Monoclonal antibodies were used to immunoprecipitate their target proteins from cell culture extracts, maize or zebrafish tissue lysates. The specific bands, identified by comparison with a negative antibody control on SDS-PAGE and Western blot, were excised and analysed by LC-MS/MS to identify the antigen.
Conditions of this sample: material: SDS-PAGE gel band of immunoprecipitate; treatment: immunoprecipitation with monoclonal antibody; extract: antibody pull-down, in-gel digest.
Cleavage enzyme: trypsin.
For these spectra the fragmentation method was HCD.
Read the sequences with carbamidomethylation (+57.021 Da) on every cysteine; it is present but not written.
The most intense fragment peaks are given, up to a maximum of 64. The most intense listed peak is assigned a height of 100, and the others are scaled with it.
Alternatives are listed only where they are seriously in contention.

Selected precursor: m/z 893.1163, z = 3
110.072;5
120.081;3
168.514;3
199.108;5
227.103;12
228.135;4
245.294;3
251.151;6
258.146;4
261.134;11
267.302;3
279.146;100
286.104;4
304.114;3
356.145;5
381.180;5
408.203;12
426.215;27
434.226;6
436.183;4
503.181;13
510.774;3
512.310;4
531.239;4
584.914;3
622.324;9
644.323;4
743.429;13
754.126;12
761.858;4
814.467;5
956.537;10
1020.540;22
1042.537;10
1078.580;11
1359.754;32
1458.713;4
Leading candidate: TDSINILADVLPEEM[Oxidation]PTTVLQSM[Oxidation]K, probability 0.90
Elemental formula: C114H193N27O42S2
Precursor neutral mass: 2676.327 Da
Order taken from the database: T1-S3, I4-N5, L7-V10, P12-M15, P16-V19, L20-Q21, S22-K24
Fragment assignments: b3-H2O (286.104), b3 (304.114), y3 (381.180), y9²⁺ (510.774), b5 (531.239), y5 (622.324), b6 (644.323), y13²⁺ (761.858), y9-CH4SO (956.537), y9 (1020.540), b10 (1042.537), y13-CH4SO (1458.713)